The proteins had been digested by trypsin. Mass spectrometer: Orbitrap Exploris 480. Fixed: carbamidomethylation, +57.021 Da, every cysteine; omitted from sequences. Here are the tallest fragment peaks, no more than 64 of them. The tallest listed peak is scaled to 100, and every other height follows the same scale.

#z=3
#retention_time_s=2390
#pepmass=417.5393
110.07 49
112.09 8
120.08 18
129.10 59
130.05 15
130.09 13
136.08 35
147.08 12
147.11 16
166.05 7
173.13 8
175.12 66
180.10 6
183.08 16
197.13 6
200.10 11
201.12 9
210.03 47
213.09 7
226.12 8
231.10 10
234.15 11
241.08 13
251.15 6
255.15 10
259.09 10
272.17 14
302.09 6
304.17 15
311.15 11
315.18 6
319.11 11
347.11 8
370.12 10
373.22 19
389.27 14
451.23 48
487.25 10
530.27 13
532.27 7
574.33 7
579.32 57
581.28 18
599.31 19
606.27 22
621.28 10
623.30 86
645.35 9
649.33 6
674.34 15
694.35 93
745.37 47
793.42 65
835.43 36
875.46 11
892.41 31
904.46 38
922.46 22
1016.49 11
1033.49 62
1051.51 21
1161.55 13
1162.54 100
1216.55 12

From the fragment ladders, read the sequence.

The 3+ precursor ion, m/z 417.5393, has neutral mass 1249.596 Da.

y ladder (C-terminus first), start = water + proton (19.018):
y1 175.12: +156.10 = R
y3 451.23: +276.11 = a gap, perhaps E + F
y4 579.32: +128.09 = K
y5 694.35: +115.03 = D
y6 793.42: +99.07 = V
y7 922.46: +129.04 = E
y8 1051.51: +129.05 = E
End of the y ladder to MH+: 199.09 = a gap, perhaps A + Q

That gives [199.09 Da]EEVDK[276.11 Da]R; these steps do not settle the rest.

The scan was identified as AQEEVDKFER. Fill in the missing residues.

199.09 Da is AQ, whose residues add up to 199.096.
276.11 Da is FE, whose residues add up to 276.111.
The peptide's calculated mass is 1249.594 Da.

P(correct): 0.99
Fragment matches: 175.12 -> y1, 451.23 -> y3, 226.12 -> y3^2+, 579.32 -> y4, 694.35 -> y5, 793.42 -> y6, 922.46 -> y7, 1051.51 -> y8, 200.10 -> b2, 904.46 -> y7-H2O, 1033.49 -> y8-H2O, 1161.55 -> y9-H2O, 1162.54 -> y9-NH3, 581.28 -> y9-H2O^2+, 183.08 -> b2-NH3, 231.10 -> internal-EE-CO, 241.08 -> internal-EE-H2O, 259.09 -> internal-EE, 112.09 -> R-NH3 immonium, 120.08 -> F immonium